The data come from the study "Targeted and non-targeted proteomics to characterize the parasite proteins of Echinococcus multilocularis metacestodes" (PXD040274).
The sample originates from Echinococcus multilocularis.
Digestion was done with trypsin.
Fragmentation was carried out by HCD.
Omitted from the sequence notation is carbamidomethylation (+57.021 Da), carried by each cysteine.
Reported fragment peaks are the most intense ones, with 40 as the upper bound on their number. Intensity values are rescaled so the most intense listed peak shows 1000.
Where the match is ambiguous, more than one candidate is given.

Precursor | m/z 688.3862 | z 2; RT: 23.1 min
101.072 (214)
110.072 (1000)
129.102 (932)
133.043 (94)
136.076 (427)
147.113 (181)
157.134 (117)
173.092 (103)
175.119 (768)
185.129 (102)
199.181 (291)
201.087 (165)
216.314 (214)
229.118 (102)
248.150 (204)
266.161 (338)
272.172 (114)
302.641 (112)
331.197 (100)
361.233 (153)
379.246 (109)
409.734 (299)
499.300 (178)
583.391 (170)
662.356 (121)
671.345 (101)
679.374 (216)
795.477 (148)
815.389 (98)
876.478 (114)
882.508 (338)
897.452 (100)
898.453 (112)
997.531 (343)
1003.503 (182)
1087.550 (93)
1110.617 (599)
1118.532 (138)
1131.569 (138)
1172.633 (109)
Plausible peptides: {"HKIDSPDVVLPR": "secure, 99%"}
Theoretical neutral mass: 1374.7619 Da
Precursor mass error: -3.0 ppm
Matched intensity: 46%
Species: Echinococcus multilocularis
Neutral mass: 1374.758 Da
What each peak is: {"imm. H": 110.072, "y1": 175.119, "internal-ID": 229.118, "b2-H2O": 248.150, "b2": 266.161, "y2": 272.172, "b3-H2O": 361.233, "b3": 379.246, "y5": 583.391, "y7": 795.477, "y8": 882.508, "y9": 997.531, "y10": 1110.617}